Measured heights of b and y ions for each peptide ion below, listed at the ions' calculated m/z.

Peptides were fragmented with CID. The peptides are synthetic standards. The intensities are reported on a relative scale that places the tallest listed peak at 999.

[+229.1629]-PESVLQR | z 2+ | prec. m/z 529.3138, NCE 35
175.119	340	y1
258.169	20	y4^2
303.178	60	y2
327.223	20	b1
366.206	20	y6^2
416.262	130	y3
456.266	629	b2
543.298	280	b3
602.362	739	y5
642.366	999	b4
731.405	120	y6
755.450	999	b5
883.509	759	b6

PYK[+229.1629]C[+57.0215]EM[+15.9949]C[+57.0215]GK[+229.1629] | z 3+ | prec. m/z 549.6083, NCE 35
217.152	20	y2^2
261.123	90	b2
297.168	100	y3^2
309.694	200	b3^2
370.685	130	y4^2
376.276	340	y1
389.710	230	b4^2
433.297	769	y2
435.207	100	y5^2
454.231	779	b5^2
515.222	350	y6^2
527.749	559	b6^2
593.328	999	y3
607.764	130	b7^2
618.381	390	b3
636.275	80	b8^2
693.851	839	y7^2
740.363	410	y4
775.383	180	y8^2
778.412	80	b4
869.406	80	y5
907.455	110	b5
1029.437	20	y6
1054.490	20	b6

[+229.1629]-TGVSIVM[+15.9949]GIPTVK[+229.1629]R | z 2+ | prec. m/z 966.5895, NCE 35
331.218	30	b1
388.239	40	b2
487.308	110	b3
500.329	10	y7^2
532.377	60	y2
574.340	130	b4
623.381	10	y9^2
631.445	40	y3
679.923	20	y10^2
687.424	190	b5
723.439	30	y11^2
732.493	50	y4
786.492	240	b6
801.484	120	y13^2
829.546	619	y5
879.534	90	b13^2
933.528	999	b7
942.630	80	y6
990.549	60	b8
999.651	220	y7
1103.633	220	b9
1146.687	90	y8
1200.686	40	b10
1245.755	100	y9
1301.734	30	b11
1358.839	30	y10
1400.802	30	b12
1445.871	90	y11
1601.961	40	y13
1758.060	70	b13

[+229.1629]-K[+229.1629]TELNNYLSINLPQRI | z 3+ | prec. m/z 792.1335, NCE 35
288.203	10	y2
294.218	20	b1^2
313.703	10	y5^2
344.742	20	b2^2
409.263	170	b3^2
416.262	40	y3
465.805	100	b4^2
513.314	450	y4
522.826	210	b5^2
527.324	20	y9^2
579.848	579	b6^2
587.428	90	b1
608.856	50	y10^2
626.398	190	y5
661.379	999	b7^2
665.878	20	y11^2
688.476	30	b2
717.922	809	b8^2
722.899	40	y12^2
740.441	360	y6
761.438	480	b9^2
779.441	20	y13^2
817.518	100	b3
843.962	20	y14^2
853.525	190	y7
875.001	470	b11^2
894.486	30	y15^2
930.602	70	b4
931.543	290	b12^2
940.557	619	y8
980.069	10	b13^2
1044.099	40	b14^2
1044.645	60	b5
1053.641	400	y9
1158.688	40	b6
1216.705	80	y10
1321.752	20	b7
1330.748	40	y11
1434.836	20	b8
1444.791	40	y12
1557.875	20	y13

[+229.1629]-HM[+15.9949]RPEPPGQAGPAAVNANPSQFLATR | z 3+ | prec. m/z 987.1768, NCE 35
448.734	118	b5^2
607.356	118	y5
638.327	118	b9^2
670.366	176	b3
673.845	118	b10^2
702.356	176	b11^2
735.415	59	y6
778.913	118	y15^2
786.401	294	b13^2
821.920	353	b14^2
822.447	235	y7
871.454	588	b15^2
896.461	529	b5
919.500	764	y8
928.475	411	b16^2
963.994	294	b17^2
1021.015	294	b18^2
1032.535	999	y21^2
1033.542	411	y9
1104.580	235	y10
1145.582	118	y23^2
1177.087	59	b21^2
1218.623	705	y11
1275.647	118	b9
1297.151	118	y25^2
1307.163	118	b23^2
1317.691	411	y12
1342.682	118	b24^2
1346.684	118	b10
1388.728	176	y13
1393.206	59	b25^2
1403.705	118	b11
1556.818	176	y15
1613.839	118	y16

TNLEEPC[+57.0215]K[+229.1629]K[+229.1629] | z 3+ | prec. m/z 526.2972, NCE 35
216.098	80	b2
329.182	50	b3
367.270	20	y2^2
376.276	30	y1
447.286	20	y3^2
458.225	50	b4
495.812	999	y4^2
560.333	360	y5^2
587.267	100	b5
601.308	30	b8^2
624.855	410	y6^2
681.397	350	y7^2

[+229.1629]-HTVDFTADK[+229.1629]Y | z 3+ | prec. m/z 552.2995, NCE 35
341.690	333	b4^2
413.729	167	y5^2
415.224	416	b5^2
465.748	832	b6^2
487.263	167	y6^2
501.266	583	b7^2
539.339	416	y2
544.777	250	y7^2
558.780	250	b8^2
567.345	167	b3
654.366	999	y3
682.372	167	b4
725.403	583	y4
737.409	83	b9^2
826.451	167	y5
829.441	167	b5

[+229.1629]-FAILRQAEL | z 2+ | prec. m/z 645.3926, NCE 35
377.239	130	b1
415.776	220	b5^2
448.276	160	b2
457.277	20	y8^2
460.240	10	y4
479.805	100	b6^2
515.324	150	b7^2
561.360	320	b3
579.845	999	b8^2
616.341	80	y5
674.444	210	b4
729.425	120	y6
830.545	60	b5
842.509	130	y7
913.547	290	y8
1029.641	20	b7

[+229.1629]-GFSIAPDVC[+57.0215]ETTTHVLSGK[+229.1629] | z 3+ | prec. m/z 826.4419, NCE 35
287.192	22	b1
366.744	11	y5^2
376.276	233	y1
433.297	189	y2
434.260	100	b2
435.274	78	y6^2
485.798	133	y7^2
520.329	311	y3
521.292	122	b3
536.322	22	y8^2
586.845	67	y9^2
633.413	999	y4
634.376	444	b4
651.367	67	y10^2
705.413	488	b5
731.382	133	y11^2
732.482	511	y5
780.916	222	y12^2
802.466	222	b6
838.430	55	y13^2
869.541	300	y6
873.422	444	b14^2
886.956	222	y14^2
917.493	300	b7
922.475	522	y15^2
970.588	167	y7
979.017	33	y16^2
979.498	355	b16^2
1016.561	244	b8
1022.533	122	y17^2
1051.525	122	b18^2
1071.636	55	y8
1096.067	33	y18^2
1172.684	44	y9
1176.592	67	b9
1301.726	33	y10
1305.635	89	b10
1406.682	44	b11
1461.757	11	y11
1507.730	22	b12
1608.778	78	b13

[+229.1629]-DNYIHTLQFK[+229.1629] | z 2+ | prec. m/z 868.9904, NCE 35
345.197	140	b1
376.276	240	y1
459.240	140	b2
487.251	20	b6^2
501.800	20	y6^2
523.344	430	y2
558.342	10	y7^2
607.822	50	b8^2
622.303	639	b3
639.874	20	y8^2
651.403	430	y3
681.356	20	b9^2
696.896	120	y9^2
735.387	879	b4
764.487	470	y4
872.446	90	b5
973.494	160	b6
1002.593	999	y6
1086.578	170	b7
1115.677	270	y7
1214.637	270	b8
1278.741	100	y8
1361.705	120	b9
1392.784	190	y9

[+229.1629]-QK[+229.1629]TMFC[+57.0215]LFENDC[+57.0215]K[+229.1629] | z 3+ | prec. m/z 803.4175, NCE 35
358.229	60	b1
376.276	130	y1
408.771	90	b3^2
474.291	220	b4^2
521.247	10	y6^2
536.306	599	y2
547.825	170	b5^2
627.841	999	b6^2
651.333	180	y3
684.383	959	b7^2
715.487	30	b2
731.339	30	y9^2
757.917	639	b8^2
765.376	470	y4
816.534	20	b3
822.438	509	b9^2
879.460	290	b10^2
894.419	370	y5
936.973	769	b11^2
947.575	70	b4
1016.988	80	b12^2
1026.012	100	y12^2
1041.487	350	y6
1094.643	80	b5
1154.571	100	y7
1254.674	50	b6
1314.602	60	y8
1367.758	50	b7
1461.670	40	y9
1514.826	20	b8
1643.869	10	b9
1693.759	10	y11

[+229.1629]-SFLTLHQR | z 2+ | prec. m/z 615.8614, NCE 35
464.271	666	b2
528.806	999	b7^2
553.320	333	y4
577.355	999	b3
654.368	333	y5
678.402	999	b4
767.452	333	y6
791.486	999	b5
914.521	666	y7
928.545	333	b6
1056.604	666	b7

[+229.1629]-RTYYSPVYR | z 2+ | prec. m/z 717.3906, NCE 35
311.171	10	y5^2
338.182	50	y2
386.271	270	b1
407.226	20	b4^2
437.251	30	y3
450.742	40	b5^2
474.235	30	y7^2
487.319	30	b2
499.269	120	b6^2
534.303	310	y4
548.803	480	b7^2
621.336	180	y5
630.335	659	b8^2
650.382	60	b3
784.399	110	y6
813.446	110	b4
900.478	160	b5
947.462	310	y7
997.530	20	b6
1048.510	999	y8
1096.599	380	b7
1259.662	729	b8

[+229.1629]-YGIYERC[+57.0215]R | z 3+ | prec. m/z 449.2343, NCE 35
175.119	120	y1
246.129	460	y3^2
310.650	40	y4^2
335.150	250	y2
392.182	70	y5^2
393.234	350	b1
450.255	40	b2
477.235	190	y7^2
491.251	50	y3
506.277	160	b6^2
563.339	999	b3
586.292	320	b7^2
620.293	30	y4
726.402	160	b4
783.357	20	y5
855.445	170	b5